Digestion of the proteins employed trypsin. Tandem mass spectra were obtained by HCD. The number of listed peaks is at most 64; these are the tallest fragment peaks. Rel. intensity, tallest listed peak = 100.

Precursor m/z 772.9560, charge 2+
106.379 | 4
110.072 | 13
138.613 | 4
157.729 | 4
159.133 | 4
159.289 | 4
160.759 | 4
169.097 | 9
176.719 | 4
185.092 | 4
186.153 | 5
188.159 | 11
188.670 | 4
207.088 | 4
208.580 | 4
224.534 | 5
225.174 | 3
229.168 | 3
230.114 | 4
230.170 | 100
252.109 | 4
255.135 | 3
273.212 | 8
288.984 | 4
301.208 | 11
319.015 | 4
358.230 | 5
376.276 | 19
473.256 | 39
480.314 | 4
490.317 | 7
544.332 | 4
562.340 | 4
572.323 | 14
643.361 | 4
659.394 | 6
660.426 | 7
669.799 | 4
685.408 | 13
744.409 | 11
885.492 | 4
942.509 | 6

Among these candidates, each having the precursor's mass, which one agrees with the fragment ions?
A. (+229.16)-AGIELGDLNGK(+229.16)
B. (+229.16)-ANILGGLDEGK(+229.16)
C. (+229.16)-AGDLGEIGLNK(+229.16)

(+229.16)-AGDLGEIGLNK(+229.16), candidate C. Looking at matched b and y ions, we get 5 for A, 3 for B and 9 for C.

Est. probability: 99%
Annotation: 230.170 = intact tag; 273.212 = a1; 301.208 = b1; 358.230 = b2; 376.276 = y1; 473.256 = b3; 490.317 = y2; 643.361 = b5; 660.426 = y4; 885.492 = b7; 942.509 = b8